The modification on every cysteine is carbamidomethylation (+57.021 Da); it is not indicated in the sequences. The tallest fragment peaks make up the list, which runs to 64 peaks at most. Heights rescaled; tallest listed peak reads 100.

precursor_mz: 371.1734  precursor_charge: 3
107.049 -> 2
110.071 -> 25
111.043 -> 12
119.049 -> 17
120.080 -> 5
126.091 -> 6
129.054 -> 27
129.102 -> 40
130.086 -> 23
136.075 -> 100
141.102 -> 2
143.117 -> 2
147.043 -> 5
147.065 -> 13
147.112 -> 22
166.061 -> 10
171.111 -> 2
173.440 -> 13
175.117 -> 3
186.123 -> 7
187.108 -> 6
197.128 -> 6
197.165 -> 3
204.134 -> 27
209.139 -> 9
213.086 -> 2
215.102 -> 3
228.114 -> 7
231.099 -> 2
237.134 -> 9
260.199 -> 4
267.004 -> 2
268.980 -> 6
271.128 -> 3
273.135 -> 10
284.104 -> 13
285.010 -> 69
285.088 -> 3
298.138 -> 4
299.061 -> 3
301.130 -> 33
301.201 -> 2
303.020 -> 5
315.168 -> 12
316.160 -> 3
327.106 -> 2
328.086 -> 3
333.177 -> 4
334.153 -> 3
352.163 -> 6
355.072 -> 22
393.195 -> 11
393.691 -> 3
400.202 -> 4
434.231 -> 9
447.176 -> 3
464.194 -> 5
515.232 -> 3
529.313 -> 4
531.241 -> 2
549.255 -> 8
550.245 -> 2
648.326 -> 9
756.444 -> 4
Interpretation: YYHVDTEGK
Chance of being right: 99%
Lower-ranked matches: none found
Mass error: +0.2 ppm | Bonds covered: 7 of 8 | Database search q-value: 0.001 | Observed mass: 1110.498 Da
Peak labels:
- imm(H), 110.071
- y1-H2O, 129.102
- y1-NH3, 130.086
- imm(Y), 136.075
- y1, 147.112
- y2-H2O, 186.123
- y2-NH3, 187.108
- y2, 204.134
- y3-H2O, 315.168
- y3, 333.177
- internal HVD, 352.163
- y7^2+, 393.195
- internal YHV, 400.202
- y4, 434.231
- b3, 464.194
- y5-H2O, 531.241
- y5, 549.255
- y6, 648.326

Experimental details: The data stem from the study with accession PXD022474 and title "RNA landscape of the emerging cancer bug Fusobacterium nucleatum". The biological source of the sample is Fusobacterium nucleatum subsp. nucleatum ATCC 23726. Recorded for this sample: strain: ATCC 23726. Digestion was done with trypsin. Fragment spectra were generated by HCD and measured on Orbitrap Fusion.